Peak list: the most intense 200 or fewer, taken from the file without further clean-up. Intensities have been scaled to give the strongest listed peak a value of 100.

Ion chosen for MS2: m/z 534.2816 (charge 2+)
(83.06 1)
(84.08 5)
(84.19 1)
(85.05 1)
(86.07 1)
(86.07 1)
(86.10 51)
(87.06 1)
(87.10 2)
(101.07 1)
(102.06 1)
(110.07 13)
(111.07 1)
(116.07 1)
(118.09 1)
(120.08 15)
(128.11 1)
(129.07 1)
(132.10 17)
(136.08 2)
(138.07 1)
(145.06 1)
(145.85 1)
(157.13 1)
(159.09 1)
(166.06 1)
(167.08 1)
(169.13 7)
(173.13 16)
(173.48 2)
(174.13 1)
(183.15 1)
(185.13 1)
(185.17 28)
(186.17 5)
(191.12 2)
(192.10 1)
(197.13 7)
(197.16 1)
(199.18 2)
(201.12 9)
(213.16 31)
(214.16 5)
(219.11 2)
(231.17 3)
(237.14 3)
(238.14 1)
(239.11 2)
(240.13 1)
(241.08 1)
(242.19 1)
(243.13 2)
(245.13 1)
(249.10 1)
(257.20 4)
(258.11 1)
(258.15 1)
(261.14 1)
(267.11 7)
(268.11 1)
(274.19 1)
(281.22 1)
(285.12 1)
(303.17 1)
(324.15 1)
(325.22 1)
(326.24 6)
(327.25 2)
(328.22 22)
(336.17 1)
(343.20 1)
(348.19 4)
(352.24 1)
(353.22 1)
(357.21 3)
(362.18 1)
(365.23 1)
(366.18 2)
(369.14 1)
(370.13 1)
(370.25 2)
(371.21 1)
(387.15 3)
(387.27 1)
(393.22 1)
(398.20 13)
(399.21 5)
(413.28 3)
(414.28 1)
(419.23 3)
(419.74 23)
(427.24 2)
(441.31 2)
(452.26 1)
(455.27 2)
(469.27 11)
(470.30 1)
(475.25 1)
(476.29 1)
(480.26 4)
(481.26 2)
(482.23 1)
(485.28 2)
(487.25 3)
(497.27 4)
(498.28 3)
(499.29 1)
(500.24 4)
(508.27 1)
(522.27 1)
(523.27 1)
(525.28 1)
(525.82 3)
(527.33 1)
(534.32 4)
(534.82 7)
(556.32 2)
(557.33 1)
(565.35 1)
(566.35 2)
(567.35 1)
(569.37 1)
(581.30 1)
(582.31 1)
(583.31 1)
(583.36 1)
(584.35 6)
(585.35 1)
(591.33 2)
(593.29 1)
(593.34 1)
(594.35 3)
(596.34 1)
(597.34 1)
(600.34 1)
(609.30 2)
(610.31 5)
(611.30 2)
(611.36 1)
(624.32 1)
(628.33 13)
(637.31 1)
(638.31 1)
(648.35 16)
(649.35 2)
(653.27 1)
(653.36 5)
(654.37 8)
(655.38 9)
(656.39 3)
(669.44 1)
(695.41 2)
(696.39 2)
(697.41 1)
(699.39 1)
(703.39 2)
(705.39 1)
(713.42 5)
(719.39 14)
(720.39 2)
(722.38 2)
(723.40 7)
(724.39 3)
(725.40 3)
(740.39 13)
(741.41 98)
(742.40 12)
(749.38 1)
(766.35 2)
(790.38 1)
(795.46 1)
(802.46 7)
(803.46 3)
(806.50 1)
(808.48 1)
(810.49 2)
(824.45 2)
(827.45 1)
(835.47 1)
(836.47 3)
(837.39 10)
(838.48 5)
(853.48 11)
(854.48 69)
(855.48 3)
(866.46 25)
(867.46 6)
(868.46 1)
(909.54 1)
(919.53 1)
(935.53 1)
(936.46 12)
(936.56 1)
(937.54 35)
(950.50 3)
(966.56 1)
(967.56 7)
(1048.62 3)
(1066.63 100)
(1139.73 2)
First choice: ALWHEEAVL
Posterior probability: 75%
Neutral mass: 1066.549 Da
Marked peaks:
y1	132.10
y2	231.17
b2	185.13
b3	371.21
b4	508.27
b5	637.31
b6	766.35
b7	837.39
b8	936.46
a2	157.13
immonium L/I	86.10
immonium E	102.06
immonium H	110.07
immonium W	159.09
immonium L/I 13C	87.10
immonium H 13C	111.07
b5 13C	638.31
Looks chimeric with: VLISGVVHEI, charge 2, m/z 533.32; its peaks: b2 213.16, y2 261.14, b3 326.24, y3 398.20, b4 413.28, b5 470.30, y4 497.27, b6 569.37, y5 596.34, y6 653.36, y7 740.39, y8 853.48, y9 966.56

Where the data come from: This sample is of Homo sapiens origin. The sample: run type: fraction series; strain: SK-N-MC expressing HLA-A*02:01; material: cells; health: Ewing sarcoma; treatment: untreated; extract: HLA class I peptides (bb7.2 immunoprecipitation); fraction: 5. Peptides analyzed as is, no protease digest. Mass spectrometer: Orbitrap Fusion.